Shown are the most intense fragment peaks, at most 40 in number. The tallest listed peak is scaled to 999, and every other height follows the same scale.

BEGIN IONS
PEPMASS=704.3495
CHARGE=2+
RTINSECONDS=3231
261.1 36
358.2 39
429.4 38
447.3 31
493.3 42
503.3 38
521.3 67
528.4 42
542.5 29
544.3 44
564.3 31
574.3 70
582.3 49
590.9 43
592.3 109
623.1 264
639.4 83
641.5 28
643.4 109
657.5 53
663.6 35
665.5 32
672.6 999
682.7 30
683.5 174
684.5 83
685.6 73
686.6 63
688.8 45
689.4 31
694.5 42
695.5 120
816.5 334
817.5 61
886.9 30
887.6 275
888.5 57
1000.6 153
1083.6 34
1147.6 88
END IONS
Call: YPM[Oxidation]LADPTGALSR
Confidence: very high
Other contenders: none
Molecular formula: C61H98N16O20S; Monoisotopic mass: 1406.6864 Da; Mass error: -1.4 ppm; Explained intensity: 52%; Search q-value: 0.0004; Protein's organism: Bacteroides thetaiotaomicron; Observed mass: 1406.684 Da; Residues whose order the peaks leave open: D6-R13
What each peak is:
  816.5 y(8)
  887.6 y(9)
  623.1 y(12)++
  683.5 y(7)-H2O
  1000.6 y(10)
  695.5 precursor-H2O++
  592.3 b(5)
  1147.6 y(11)
  684.5 y(7)-H2O isotope
  574.3 b(5)-H2O
  521.3 b(4)
  817.5 y(8) isotope
  888.5 y(9) isotope
  493.3 a(4)
  358.2 y(3)-NH3
  429.4 y(4)-NH3
  261.1 b(2)
  564.3 a(5)
  689.4 b(6)-H2O

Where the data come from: The sample originates from Bacteroides thetaiotaomicron. The sample: strain: 3731. Peptides were generated by digestion with trypsin. MS2 spectra: CID, acquired on LTQ Orbitrap Classic. Low-resolution MS/MS; allow 0.5 m/z on fragment masses.